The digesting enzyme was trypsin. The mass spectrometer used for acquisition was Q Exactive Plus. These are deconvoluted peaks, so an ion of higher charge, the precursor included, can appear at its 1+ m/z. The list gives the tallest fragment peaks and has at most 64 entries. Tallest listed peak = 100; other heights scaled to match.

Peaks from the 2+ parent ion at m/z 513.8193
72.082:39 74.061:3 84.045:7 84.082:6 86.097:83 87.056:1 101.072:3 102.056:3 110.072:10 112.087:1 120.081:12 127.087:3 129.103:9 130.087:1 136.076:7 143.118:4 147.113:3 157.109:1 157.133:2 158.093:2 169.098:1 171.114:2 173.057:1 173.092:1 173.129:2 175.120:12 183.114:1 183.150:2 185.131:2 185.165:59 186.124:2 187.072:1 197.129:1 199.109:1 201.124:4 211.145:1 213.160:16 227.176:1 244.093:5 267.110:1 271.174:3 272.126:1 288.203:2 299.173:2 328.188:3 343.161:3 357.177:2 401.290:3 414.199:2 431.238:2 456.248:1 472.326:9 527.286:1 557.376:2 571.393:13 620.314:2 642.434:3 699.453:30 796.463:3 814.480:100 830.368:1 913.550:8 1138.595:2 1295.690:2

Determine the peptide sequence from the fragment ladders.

Neutral precursor mass: 1025.624 Da, from m/z 513.8193 at charge 2+.

For the y series, read from the C-terminus and start from water plus a proton (19.018):
y1 175.120: +156.102 = R
y2 288.203: +113.083 = L/I
y3 401.290: +113.087 = L/I
y4 472.326: +71.036 = A
y5 571.393: +99.067 = V
y6 642.434: +71.041 = A
y7 699.453: +57.019 = G
y8 814.480: +115.027 = D
y9 913.550: +99.070 = V
Between the last y ion and the whole peptide (MH+): 113.08 = L/I

b series read N-terminus first; origin at a proton (1.007):
b2 213.160: +212.153 = possibly L/I + V
b3 328.188: +115.028 = D
b? 456.248: +128.060 = possibly Q, or A + G

The matched sequence, LVDGAVAILR, has a theoretical mass of 1025.623 Da. The mass differences alone cannot distinguish L from I.

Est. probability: 99%
Ions assigned:
y8 814.480
imm L/I 86.097
a2 185.165
imm V 72.082
y7 699.453
b2 213.160
y5 571.393
y1 175.120
y4 472.326
y9 913.550
int. DGA 244.093
int. AV-CO 143.118
y6 642.434
b3 328.188
int. VDGA 343.161
y8-H2O 796.463
y2-NH3 271.174
y3 401.290
int. AI-CO 157.133
int. AV 171.114
y2 288.203
int. AI 185.131
y1-NH3 158.093
int. GAVA 299.173
int. VDG 272.126
imm R-NH3 112.087
int. IL 227.176
b5 456.248
y1-H2O 157.109
int. DG 173.057